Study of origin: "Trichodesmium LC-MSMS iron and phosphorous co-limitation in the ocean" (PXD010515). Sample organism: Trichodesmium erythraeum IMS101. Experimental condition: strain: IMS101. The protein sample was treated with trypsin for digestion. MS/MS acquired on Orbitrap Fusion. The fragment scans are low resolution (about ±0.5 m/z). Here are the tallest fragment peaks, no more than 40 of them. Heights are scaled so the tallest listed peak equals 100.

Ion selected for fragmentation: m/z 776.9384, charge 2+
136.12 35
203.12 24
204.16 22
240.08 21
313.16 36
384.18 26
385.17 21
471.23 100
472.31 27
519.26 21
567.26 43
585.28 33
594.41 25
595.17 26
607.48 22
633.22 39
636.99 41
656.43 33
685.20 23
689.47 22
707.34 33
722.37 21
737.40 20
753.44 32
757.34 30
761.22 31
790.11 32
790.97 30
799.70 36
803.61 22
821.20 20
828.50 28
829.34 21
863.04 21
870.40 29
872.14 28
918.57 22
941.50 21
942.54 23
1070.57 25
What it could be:
1) ALQAVEALTANPGIGK (0.99)
Mods: none
Theoretical neutral mass: 1551.8621 Da
Precursor error: +0.1 ppm
Bonds covered: 9 of 15
Protein match: Elongation factor Tu (tuf, Q118Z2)
Position in protein: 175-190
Measured neutral mass: 1551.862 Da
Specificity: one end was not made by the enzyme
Residues whose order the peaks leave open: A1-Q3, P12-K16
Peak identities: b3 at 313.16; b4 at 384.18; y5 at 471.23; y5+i at 472.31; y6-18 at 567.26; y6 at 585.28; b6-18 at 594.41; b6-17 at 595.17; y7 at 656.43; y8 at 757.34; y9 at 870.40; y10 at 941.50; y11 at 1070.57